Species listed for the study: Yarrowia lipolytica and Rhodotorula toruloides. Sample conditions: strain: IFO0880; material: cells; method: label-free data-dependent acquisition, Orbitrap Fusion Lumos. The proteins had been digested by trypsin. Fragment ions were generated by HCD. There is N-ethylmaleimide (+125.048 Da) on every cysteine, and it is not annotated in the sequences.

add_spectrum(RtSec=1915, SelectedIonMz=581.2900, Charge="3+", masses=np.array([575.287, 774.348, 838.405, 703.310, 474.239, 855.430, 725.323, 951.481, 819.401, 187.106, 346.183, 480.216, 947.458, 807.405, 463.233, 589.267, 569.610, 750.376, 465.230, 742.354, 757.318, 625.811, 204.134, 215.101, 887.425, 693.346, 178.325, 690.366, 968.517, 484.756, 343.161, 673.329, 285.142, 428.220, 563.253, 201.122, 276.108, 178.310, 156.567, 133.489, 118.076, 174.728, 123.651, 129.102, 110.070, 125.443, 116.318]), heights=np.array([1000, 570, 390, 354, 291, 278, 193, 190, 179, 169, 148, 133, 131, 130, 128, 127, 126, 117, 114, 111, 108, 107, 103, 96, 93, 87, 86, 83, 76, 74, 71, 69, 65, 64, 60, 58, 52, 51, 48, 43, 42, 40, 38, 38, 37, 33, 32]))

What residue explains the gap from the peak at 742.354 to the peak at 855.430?
That is a gap of 113.076, so it matches leucine or isoleucine (L/I) (residue mass 113.084).

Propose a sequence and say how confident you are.
QNDRVEIIANDQGNR 99%

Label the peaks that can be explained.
{"y6-H2O++": 343.161, "y3": 346.183, "b7++": 428.220, "y4": 474.239, "b8++": 484.756, "p-H2O+++": 575.287, "y5": 589.267, "b11-H2O++": 625.811, "y6": 703.310, "b6-NH3": 725.323, "b6": 742.354, "y13++": 750.376, "y7-NH3": 757.318, "y7": 774.348, "y14++": 807.405, "b7-NH3": 838.405, "b7": 855.430, "y8": 887.425, "b8-NH3": 951.481, "b8": 968.517}